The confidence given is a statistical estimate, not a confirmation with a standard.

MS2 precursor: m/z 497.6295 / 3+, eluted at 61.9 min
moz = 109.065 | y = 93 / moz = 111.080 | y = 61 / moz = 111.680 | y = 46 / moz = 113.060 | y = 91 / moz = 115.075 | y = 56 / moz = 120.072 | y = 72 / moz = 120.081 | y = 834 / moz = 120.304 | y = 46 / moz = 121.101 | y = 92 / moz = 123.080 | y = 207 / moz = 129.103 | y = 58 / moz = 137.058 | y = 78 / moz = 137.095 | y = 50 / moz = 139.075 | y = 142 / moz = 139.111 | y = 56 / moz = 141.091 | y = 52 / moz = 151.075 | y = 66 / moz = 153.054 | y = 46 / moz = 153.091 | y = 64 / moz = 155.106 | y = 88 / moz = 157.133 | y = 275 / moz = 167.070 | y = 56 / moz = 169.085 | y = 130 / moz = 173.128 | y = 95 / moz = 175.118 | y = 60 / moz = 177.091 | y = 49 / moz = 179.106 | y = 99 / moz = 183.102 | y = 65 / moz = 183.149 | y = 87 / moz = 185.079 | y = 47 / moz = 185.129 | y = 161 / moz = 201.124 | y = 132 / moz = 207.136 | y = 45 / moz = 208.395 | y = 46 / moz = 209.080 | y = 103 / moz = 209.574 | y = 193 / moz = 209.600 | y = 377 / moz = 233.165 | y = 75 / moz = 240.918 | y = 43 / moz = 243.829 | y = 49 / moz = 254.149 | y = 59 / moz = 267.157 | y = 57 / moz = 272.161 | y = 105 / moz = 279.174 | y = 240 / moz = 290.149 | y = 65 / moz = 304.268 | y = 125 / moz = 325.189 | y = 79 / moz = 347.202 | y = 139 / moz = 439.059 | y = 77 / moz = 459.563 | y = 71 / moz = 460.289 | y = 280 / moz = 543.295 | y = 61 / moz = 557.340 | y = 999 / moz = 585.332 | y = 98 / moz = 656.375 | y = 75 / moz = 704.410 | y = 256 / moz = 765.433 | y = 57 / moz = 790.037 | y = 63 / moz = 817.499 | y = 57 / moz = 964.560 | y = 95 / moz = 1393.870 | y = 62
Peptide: ALSLAAFLFPLATR, 99%
Mods: none
Molecular formula: C72H115N17O17
Matched intensity: 52%
Cleavages seen: 9 of 13
Organism: Toxoplasma gondii
Observed mass: 1489.867 Da
Annotation:
moz = 109.065 | y = 93 | annotation = ? / moz = 111.080 | y = 61 | annotation = ? / moz = 111.680 | y = 46 | annotation = ? / moz = 113.060 | y = 91 | annotation = ? / moz = 115.075 | y = 56 | annotation = ? / moz = 120.072 | y = 72 | annotation = ? / moz = 120.081 | y = 834 | annotation = immonium F / moz = 120.304 | y = 46 | annotation = ? / moz = 121.101 | y = 92 | annotation = ? / moz = 123.080 | y = 207 | annotation = ? / moz = 129.103 | y = 58 | annotation = ? / moz = 137.058 | y = 78 | annotation = ? / moz = 137.095 | y = 50 | annotation = ? / moz = 139.075 | y = 142 | annotation = ? / moz = 139.111 | y = 56 | annotation = ? / moz = 141.091 | y = 52 | annotation = ? / moz = 151.075 | y = 66 | annotation = ? / moz = 153.054 | y = 46 | annotation = ? / moz = 153.091 | y = 64 | annotation = ? / moz = 155.106 | y = 88 | annotation = ? / moz = 157.133 | y = 275 | annotation = a2 / moz = 167.070 | y = 56 | annotation = ? / moz = 169.085 | y = 130 | annotation = ? / moz = 173.128 | y = 95 | annotation = int(LS-CO) / moz = 175.118 | y = 60 | annotation = y1 / moz = 177.091 | y = 49 | annotation = ? / moz = 179.106 | y = 99 | annotation = ? / moz = 183.102 | y = 65 | annotation = ? / moz = 183.149 | y = 87 | annotation = ? / moz = 185.079 | y = 47 | annotation = ? / moz = 185.129 | y = 161 | annotation = b2 / moz = 201.124 | y = 132 | annotation = int(LS) / moz = 207.136 | y = 45 | annotation = ? / moz = 208.395 | y = 46 | annotation = ? / moz = 209.080 | y = 103 | annotation = ? / moz = 209.574 | y = 193 | annotation = ? / moz = 209.600 | y = 377 | annotation = ? / moz = 233.165 | y = 75 | annotation = ? / moz = 240.918 | y = 43 | annotation = ? / moz = 243.829 | y = 49 | annotation = ? / moz = 254.149 | y = 59 | annotation = b3-H2O / moz = 267.157 | y = 57 | annotation = ? / moz = 272.161 | y = 105 | annotation = b3 / moz = 279.174 | y = 240 | annotation = y5^2 / moz = 290.149 | y = 65 | annotation = int(AAF) / moz = 304.268 | y = 125 | annotation = ? / moz = 325.189 | y = 79 | annotation = ? / moz = 347.202 | y = 139 | annotation = y3 / moz = 439.059 | y = 77 | annotation = ? / moz = 459.563 | y = 71 | annotation = ? / moz = 460.289 | y = 280 | annotation = y4 / moz = 543.295 | y = 61 | annotation = ? / moz = 557.340 | y = 999 | annotation = y5 / moz = 585.332 | y = 98 | annotation = ? / moz = 656.375 | y = 75 | annotation = b7-H2O / moz = 704.410 | y = 256 | annotation = y6 / moz = 765.433 | y = 57 | annotation = ? / moz = 790.037 | y = 63 | annotation = ? / moz = 817.499 | y = 57 | annotation = y7 / moz = 964.560 | y = 95 | annotation = y8 / moz = 1393.870 | y = 62 | annotation = ?

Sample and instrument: Taxon: Toxoplasma gondii GT1. Sample conditions: material: tachyzoites. Proteins were cut into peptides with trypsin. Spectra from Q Exactive.